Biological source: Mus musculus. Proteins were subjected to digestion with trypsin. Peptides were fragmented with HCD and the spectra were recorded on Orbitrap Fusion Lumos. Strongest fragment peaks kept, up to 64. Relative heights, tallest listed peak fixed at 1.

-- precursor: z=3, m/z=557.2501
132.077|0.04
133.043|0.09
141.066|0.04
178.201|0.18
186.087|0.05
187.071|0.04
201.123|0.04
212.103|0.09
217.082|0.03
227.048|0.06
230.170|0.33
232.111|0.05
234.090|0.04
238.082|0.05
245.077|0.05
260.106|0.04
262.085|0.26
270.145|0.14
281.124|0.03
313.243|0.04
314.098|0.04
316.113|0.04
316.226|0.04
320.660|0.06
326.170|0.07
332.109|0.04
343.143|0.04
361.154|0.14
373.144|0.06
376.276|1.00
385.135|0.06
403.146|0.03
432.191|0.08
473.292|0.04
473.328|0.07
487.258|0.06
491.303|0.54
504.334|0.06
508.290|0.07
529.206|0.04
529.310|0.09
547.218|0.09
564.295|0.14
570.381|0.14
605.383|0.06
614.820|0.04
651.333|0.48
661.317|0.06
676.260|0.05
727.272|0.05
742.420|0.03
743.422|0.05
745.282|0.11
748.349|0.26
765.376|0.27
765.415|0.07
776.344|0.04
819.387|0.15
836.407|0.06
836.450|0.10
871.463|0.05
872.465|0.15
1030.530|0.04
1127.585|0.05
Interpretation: TC(cam)VADESAANC(cam)DK(tmt)
Match probability: 0.99
Lower-ranked matches: nothing close
Modifications: carbamidomethylation on C2, carbamidomethylation on C11 and a TMT 6/10/11-plex tag on K13; Chemical formula: C62[13C]4H109N18[15N]O27S2; Intensity explained: 66%; Cleavages seen: 10 of 12; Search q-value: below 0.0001; Source protein: Albumin (Alb, P07724); Protein positions: 76-88; Residues the ladder does not order: T1-C2, S7-A8
Labelled peaks: C(cam) immonium at 133.043; int AN at 186.087; int AD at 187.071; int ES at 217.082; whole tag at 230.170; int C(cam)V-CO at 232.111; a2 at 234.090; int DE at 245.077; int C(cam)V at 260.106; b2 at 262.085; int DES-H2O at 314.098; int ADE at 316.113; y3++ at 326.170; int DES at 332.109; b3-H2O at 343.143; b3 at 361.154; y1 at 376.276; int ADES at 403.146; b4 at 432.191; y2-H2O at 473.292; y2 at 491.303; b5-H2O at 529.206; b5 at 547.218; y3 at 651.333; b6 at 676.260; b7-H2O at 745.282; y4-NH3 at 748.349; y4 at 765.376; y5-NH3 at 819.387; y5 at 836.407